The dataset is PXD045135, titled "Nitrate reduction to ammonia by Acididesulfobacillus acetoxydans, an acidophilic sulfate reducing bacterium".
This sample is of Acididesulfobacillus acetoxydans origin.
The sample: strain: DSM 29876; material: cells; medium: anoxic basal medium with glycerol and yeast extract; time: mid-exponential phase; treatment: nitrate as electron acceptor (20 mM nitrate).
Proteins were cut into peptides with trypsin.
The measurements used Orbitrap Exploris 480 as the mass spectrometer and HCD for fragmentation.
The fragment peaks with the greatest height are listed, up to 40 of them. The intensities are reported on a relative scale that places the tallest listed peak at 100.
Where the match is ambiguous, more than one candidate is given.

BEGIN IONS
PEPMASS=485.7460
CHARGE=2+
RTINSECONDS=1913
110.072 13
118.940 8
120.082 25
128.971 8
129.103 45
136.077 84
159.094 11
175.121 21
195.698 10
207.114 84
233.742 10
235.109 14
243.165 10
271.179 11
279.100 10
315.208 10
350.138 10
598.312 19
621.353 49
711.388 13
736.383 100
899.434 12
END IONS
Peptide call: AYDFWLR [near certain, 99%]
Mods: none
Elemental formula: C48H63N11O11
Explained intensity: 75%
Bond coverage: 4 of 6
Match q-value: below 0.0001
Protein: Penicillin binding protein transpeptidase domain (DEACI_0057, A0A8S0Y1E3)
Protein's organism: Acididesulfobacillus acetoxydans
Interpreted peaks: 120.082 (immonium F), 136.077 (immonium Y), 159.094 (immonium W), 175.121 (y(1)), 207.114 (a(2)), 235.109 (b(2)), 271.179 (y(2)-NH3), 279.100 (internal YD), 350.138 (b(3)), 621.353 (y(4)), 736.383 (y(5)), 899.434 (y(6))